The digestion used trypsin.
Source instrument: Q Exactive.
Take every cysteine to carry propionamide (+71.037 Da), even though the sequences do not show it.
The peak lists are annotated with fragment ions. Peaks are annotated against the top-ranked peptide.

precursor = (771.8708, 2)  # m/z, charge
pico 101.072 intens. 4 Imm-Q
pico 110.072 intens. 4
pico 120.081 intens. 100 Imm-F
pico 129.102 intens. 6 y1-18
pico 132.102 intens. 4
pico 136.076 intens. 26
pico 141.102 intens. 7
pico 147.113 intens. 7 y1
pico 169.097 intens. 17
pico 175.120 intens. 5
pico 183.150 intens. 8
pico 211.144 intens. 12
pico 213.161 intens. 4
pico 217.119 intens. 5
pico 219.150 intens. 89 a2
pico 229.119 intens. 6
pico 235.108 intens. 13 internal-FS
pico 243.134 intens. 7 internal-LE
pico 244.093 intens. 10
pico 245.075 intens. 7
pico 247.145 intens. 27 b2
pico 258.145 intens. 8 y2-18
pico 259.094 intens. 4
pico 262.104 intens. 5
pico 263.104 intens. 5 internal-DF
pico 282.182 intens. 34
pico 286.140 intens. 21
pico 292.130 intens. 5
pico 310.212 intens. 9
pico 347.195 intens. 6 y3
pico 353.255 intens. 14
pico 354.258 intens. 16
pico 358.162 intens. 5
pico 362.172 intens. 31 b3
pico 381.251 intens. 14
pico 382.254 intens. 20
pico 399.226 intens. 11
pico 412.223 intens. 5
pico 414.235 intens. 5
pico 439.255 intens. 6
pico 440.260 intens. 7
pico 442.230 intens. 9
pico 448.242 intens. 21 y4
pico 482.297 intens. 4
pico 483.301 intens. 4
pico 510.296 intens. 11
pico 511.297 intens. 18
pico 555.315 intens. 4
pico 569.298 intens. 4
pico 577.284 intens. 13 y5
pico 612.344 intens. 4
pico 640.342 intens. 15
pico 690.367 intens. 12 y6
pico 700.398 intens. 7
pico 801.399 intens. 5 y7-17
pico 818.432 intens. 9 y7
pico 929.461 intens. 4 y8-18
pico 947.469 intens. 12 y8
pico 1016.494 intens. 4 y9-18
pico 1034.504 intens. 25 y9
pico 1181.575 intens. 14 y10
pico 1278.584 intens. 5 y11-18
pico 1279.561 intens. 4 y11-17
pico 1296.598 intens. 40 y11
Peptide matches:
#1 FVDFSEQLETAEK: 99%
Modified residues: none
Theoretical neutral mass: 1541.7250 Da
Bonds covered: 10 of 12
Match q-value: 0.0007
Stretches of unproven order: F1-V2, A11-E12